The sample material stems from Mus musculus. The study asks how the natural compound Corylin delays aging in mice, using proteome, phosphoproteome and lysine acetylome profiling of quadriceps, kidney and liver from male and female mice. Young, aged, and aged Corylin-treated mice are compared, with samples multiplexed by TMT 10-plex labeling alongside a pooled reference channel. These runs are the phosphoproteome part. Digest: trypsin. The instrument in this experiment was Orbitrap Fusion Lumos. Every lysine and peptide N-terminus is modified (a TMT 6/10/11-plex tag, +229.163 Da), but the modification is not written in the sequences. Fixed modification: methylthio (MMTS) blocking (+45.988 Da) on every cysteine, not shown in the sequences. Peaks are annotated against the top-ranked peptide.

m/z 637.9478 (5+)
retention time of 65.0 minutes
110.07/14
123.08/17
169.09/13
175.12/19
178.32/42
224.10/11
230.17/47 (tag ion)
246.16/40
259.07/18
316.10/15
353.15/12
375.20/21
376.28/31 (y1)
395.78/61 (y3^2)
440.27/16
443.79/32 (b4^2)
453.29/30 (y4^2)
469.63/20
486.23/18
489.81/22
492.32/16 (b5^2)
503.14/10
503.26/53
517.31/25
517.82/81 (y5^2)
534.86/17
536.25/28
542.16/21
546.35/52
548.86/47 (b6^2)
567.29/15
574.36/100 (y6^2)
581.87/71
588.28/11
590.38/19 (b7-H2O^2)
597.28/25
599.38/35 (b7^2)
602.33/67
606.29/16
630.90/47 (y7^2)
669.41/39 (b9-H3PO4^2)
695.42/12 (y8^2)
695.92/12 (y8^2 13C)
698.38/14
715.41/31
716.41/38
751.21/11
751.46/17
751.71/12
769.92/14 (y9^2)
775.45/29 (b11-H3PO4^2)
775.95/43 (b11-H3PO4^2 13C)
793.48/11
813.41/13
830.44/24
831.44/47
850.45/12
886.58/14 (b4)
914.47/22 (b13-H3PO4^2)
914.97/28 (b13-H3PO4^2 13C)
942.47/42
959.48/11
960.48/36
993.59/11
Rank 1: LKGEPLTAS[Phospho]PDCEIIEDGKK, probable; else LKGEPLT[Phospho]ASPDCEIIEDGKK, outside chance
The site of the modification is ambiguous.
Chemical formula: C125[13C]16H238N27[15N]4O44PS2; Calculated monoisotopic mass: 3184.6936 Da; Explained intensity: 42%; Source protein: Titin (Ttn, A2ASS6); Protein positions: 13574-13593; Order not shown by the fragments: L1-E4, A8-D11, G18-K19